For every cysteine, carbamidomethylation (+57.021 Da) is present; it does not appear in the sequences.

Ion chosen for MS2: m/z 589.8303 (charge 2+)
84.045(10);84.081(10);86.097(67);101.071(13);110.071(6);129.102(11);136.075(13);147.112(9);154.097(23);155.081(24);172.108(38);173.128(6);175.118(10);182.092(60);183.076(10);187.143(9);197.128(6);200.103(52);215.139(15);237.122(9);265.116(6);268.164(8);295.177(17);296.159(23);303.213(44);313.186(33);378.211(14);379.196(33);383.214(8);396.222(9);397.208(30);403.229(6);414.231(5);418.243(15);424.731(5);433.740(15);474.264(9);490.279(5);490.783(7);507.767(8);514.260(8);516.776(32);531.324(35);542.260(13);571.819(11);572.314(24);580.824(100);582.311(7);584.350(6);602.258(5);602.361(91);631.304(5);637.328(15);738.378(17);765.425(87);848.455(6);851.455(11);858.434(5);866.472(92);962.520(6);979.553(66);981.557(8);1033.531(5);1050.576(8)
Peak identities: 147.112 y1, 303.213 y2, 418.243 y3, 531.324 y4, 602.361 y5, 765.425 y6, 383.214 y6++, 866.472 y7, 433.740 y7++, 979.553 y8, 490.279 y8++, 200.103 b2, 313.186 b3, 414.231 b4, 516.776 b9++, 129.102 y1-H2O, 584.350 y5-H2O, 848.455 y7-H2O, 424.731 y7-H2O++, 962.520 y8-NH3, 182.092 b2-H2O, 183.076 b2-NH3, 295.177 b3-H2O, 296.159 b3-NH3, 396.222 b4-H2O, 397.208 b4-NH3, 631.304 b6-NH3, 858.434 b8-H2O, 507.767 b9-H2O++, 101.071 a1, 172.108 a2, 580.824 p-H2O++, 187.143 internal-LT-CO, 197.128 internal-LT-H2O, 215.139 internal-LT, 237.122 internal-TY-CO, 265.116 internal-TY, 84.045 imm. Q-NH3, 84.081 imm. K-NH3, 86.097 imm. L/I, 136.075 imm. Y
Interpretation: QALTYALDRK - 99%
Modifications: none
Calculated mass: 1177.6455 Da
Precursor error: +0.4 ppm
Bond coverage: 8 of 9
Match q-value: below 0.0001
Protein: AppA (BATR1942_03325, A0ABM5LVI0)
Protein positions: 307-316
Measured neutral mass: 1177.646 Da
Residues whose order the peaks leave open: Q1-A2

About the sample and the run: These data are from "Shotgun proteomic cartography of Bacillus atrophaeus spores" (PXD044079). Species sampled: Bacillus atrophaeus ATCC 9372. Conditions of this sample: strain: ATCC 9372; material: spores; extract: SDS-PAGE single band, trypsin digest. The digestion used trypsin. Acquisition instrument: Q Exactive HF.